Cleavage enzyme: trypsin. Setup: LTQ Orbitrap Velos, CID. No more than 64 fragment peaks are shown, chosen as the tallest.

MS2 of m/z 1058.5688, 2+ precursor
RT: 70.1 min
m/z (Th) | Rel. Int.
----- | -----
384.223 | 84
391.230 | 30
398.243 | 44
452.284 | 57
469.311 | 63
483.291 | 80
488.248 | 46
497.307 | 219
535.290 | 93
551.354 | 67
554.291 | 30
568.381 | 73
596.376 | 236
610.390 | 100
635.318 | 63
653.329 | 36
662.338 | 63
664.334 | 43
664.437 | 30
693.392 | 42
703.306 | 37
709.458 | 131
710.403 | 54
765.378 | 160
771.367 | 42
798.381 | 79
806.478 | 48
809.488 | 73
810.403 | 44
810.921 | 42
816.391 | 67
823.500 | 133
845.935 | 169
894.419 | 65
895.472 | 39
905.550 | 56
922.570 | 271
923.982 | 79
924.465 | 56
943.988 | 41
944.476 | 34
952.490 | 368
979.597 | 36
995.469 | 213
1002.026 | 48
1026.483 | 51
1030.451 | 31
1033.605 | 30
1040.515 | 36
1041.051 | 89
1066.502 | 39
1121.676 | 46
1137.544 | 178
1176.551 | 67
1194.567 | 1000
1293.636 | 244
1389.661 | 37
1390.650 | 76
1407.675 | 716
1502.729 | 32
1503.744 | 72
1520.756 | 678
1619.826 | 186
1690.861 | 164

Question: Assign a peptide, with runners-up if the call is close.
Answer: IVGGVAVINVGAATETEMKEK
Match probability: 99%

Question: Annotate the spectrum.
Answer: 384.223 int(INVG), 469.311 a6, 497.307 b6, 535.290 y4, 568.381 a7, 596.376 b7, 664.334 y5, 709.458 b8, 765.378 y6, 806.478 b9-NH3, 823.500 b9, 845.935 y16²⁺, 894.419 y7, 895.472 y17²⁺, 905.550 b10-NH3, 922.570 b10, 923.982 y18²⁺, 943.988 y19-NH3²⁺, 952.490 y19²⁺, 979.597 b11, 995.469 y8, 1002.026 y20²⁺, 1033.605 b12-NH3, 1066.502 y9, 1121.676 b13, 1137.544 y10, 1176.551 y11-H2O, 1194.567 y11, 1293.636 y12, 1389.661 y13-H2O, 1390.650 y13-NH3, 1407.675 y13, 1503.744 y14-NH3, 1520.756 y14, 1619.826 y15, 1690.861 y16

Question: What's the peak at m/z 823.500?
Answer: m/z 823.500 = b9; the first 9 residues (IVGGVAVIN), charge 1+.

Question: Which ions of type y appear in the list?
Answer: y4, y5, y6, y7, y8, y9, y10, y11, y12, y13, y14, y15, y16, y17, y18, y19 and y20.

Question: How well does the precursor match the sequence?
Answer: m/z (calc) = 1058.5696; error = -0.7 ppm.